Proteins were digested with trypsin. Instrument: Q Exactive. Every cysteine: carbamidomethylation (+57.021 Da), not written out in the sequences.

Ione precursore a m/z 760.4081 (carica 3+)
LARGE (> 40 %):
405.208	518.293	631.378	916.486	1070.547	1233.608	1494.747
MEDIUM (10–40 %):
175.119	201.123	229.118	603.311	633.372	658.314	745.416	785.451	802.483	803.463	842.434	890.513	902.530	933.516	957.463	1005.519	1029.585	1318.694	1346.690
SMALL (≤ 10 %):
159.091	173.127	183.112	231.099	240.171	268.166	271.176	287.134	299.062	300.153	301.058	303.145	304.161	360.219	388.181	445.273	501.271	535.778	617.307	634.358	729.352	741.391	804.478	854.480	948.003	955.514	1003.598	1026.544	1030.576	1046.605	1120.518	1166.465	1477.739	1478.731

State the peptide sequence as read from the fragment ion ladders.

The precursor has m/z 760.4081 and charge 3+, which gives a neutral mass of 2278.202 Da.

y series | from C-terminus | start H2O + H+ (19.018):
y1 175.119: +156.101 = R
y2 304.161: +129.042 = E
y3 405.208: +101.047 = T
y4 518.293: +113.085 = L/I
y5 631.378: +113.085 = L/I
y6 802.483: +171.105 = K(+43.01)
y7 933.516: +131.033 = M
y8 1046.605: +113.089 = L/I
Final y -> MH+: 1232.60 = an unread stretch

b ladder (N-terminus first), start = proton (1.007):
b2 229.118: +228.111 = a gap (could be D + L/I, or E + V, or M + P, in either order)
b 741.391: +512.273 = an unread stretch
b 854.480: +113.089 = L/I
b 955.514: +101.034 = T
b 1070.547: +115.033 = D
b 1233.608: +163.061 = Y
b 1346.690: +113.082 = L/I
b 1477.739: +131.049 = M

That gives [gap 228.111][gap 512.273]LTDYLMK(carb)LLTER; these steps do not settle the rest. Each L may be isoleucine.

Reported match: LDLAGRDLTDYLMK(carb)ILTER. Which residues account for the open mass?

The gap of 228.111 is LD, calculated 228.111.
The gap of 512.273 is LAGRD, calculated 512.271.
Total: 2278.199 Da calculated, 2278.202 Da from the precursor.

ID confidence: fairly high, 90%
Peak assignments:
ion	m/z
y_1	175.119
y_2	304.161
y_3	405.208
y_4	518.293
y_5	631.378
y_6	802.483
y_7	933.516
y_8	1046.605
b_2	229.118
b_7	741.391
b_8	854.480
b_9	955.514
b_10	1070.547
b_10^2	535.778
b_11	1233.608
b_11^2	617.307
b_12	1346.690
b_13	1477.739
y_2-NH3	287.134
y_3-NH3	388.181
y_4-NH3	501.271
y_6-NH3	785.451
y_7-NH3	916.486
y_8-NH3	1029.585
a_2	201.123
a_12	1318.694
int. TE	231.099
int. DLA	300.153
b_13 M+1	1478.731